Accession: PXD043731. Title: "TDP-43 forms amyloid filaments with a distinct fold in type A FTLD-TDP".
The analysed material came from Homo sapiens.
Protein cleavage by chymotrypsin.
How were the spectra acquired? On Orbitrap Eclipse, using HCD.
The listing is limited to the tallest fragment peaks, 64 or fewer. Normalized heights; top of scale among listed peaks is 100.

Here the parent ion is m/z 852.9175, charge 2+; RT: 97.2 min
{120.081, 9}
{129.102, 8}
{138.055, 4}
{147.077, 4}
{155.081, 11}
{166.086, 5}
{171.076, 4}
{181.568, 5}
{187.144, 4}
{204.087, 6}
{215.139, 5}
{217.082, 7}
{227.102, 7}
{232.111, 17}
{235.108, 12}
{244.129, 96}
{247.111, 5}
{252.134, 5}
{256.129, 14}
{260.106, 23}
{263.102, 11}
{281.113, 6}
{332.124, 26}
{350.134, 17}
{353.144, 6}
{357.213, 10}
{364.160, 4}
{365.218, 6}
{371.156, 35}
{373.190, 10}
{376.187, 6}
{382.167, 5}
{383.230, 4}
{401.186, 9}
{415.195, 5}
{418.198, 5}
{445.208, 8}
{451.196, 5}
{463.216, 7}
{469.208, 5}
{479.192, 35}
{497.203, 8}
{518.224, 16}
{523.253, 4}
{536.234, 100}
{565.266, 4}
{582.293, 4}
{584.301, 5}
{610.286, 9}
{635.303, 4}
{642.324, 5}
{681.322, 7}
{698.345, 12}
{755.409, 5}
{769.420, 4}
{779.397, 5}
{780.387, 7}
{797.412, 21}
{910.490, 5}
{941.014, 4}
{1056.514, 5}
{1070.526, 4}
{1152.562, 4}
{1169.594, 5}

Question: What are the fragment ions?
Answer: [(120.081, "imm F"), (166.086, "y(1)"), (232.111, "a(2)"), (256.129, "PGT internal"), (260.106, "b(2)"), (263.102, "y(2)-18"), (281.113, "y(2)"), (371.156, "PGTD internal"), (373.190, "b(3)"), (383.230, "IPAT internal"), (415.195, "SNNV internal"), (518.224, "y(5)-18"), (536.234, "y(5)"), (584.301, "PATISN internal"), (635.303, "y(6)"), (642.324, "b(6)"), (755.409, "b(7)"), (1070.526, "b(10)"), (1152.562, "b(11)-17"), (1169.594, "b(11)")]

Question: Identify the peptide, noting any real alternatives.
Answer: {"C(cam)VIPATISNNVPGTDF": 0.99}

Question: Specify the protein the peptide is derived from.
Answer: ATP-dependent 6-phosphofructokinase, liver type (PFKL, P17858), residues 522 to 537.

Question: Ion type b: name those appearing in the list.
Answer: b2, b3, b6, b7, b10 and b11.